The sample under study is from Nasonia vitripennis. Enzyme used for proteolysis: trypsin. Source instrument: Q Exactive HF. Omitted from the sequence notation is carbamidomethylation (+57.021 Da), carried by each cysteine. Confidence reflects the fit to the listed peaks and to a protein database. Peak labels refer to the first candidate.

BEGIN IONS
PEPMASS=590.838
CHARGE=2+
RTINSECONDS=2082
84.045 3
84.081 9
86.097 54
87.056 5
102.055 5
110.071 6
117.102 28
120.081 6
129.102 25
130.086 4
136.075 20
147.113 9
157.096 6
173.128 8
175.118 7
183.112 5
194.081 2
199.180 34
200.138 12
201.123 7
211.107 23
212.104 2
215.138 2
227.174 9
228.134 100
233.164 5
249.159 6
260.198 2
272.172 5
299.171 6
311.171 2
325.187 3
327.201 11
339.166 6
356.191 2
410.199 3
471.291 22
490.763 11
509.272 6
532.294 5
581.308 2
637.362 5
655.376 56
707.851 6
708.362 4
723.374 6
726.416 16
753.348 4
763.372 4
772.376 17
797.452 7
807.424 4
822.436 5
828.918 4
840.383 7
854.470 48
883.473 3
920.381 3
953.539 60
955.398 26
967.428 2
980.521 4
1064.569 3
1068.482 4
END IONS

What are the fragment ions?
147.113	y1
260.198	y2
471.291	y4
655.376	y6
726.416	y7
797.452	y8
854.470	y9
953.539	y10
228.134	b2
327.201	b3
129.102	y1-H2O
130.086	y1-NH3
637.362	y6-H2O
1064.569	y11-NH3
532.294	y11-H2O++
211.107	b2-NH3
509.272	b6-NH3
200.138	a2
157.096	internal VG
212.104	internal PN
299.171	internal VGAA
325.187	internal PNL
356.191	internal QVGA
84.045	Imm-Q-NH3
84.081	Imm-K-NH3
86.097	Imm-L/I
87.056	Imm-N

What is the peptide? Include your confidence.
{"VQVGAAPSPNLK": "very strong, 99%"}

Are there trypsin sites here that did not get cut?
Missed sites: 0.

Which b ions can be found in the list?
b2 and b3.

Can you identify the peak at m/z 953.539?
Identity of m/z 953.539: y10 - the last 10 residues (VGAAPSPNLK), charge 1+.